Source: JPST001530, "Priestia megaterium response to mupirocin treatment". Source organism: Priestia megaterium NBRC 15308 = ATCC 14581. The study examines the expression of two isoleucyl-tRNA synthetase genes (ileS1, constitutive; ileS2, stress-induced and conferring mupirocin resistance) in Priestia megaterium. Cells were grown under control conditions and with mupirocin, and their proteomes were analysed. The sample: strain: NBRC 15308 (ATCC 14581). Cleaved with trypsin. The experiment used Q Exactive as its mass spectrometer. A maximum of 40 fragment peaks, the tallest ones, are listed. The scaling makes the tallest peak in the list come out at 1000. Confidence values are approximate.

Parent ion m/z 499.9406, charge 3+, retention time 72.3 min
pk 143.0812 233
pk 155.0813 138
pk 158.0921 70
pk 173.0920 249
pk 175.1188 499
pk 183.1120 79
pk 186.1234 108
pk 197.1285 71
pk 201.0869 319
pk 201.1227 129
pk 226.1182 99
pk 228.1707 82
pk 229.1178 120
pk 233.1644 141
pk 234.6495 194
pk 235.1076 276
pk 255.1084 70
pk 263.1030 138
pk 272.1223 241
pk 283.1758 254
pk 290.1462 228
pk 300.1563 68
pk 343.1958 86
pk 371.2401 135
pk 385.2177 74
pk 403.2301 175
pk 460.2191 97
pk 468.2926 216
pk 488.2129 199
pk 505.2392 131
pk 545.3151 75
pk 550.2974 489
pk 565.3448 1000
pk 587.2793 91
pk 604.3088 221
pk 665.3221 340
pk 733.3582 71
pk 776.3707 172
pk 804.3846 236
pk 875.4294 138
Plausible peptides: {"YGGNISELVPPPVR": 0.90}
Theoretical neutral mass: 1496.7987 Da | Precursor error: +0.8 ppm | Backbone bonds with an ion: 5 of 13 | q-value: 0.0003 | Observed mass: 1496.800 Da
Annotated peaks: y1-NH3 at 158.09, y1 at 175.12, y3++ at 186.12, y4++ at 234.65, y5++ at 283.18, y3 at 371.24, y4 at 468.29, b5-NH3 at 488.21, b5 at 505.24, y10-NH3++ at 545.32, y5 at 565.34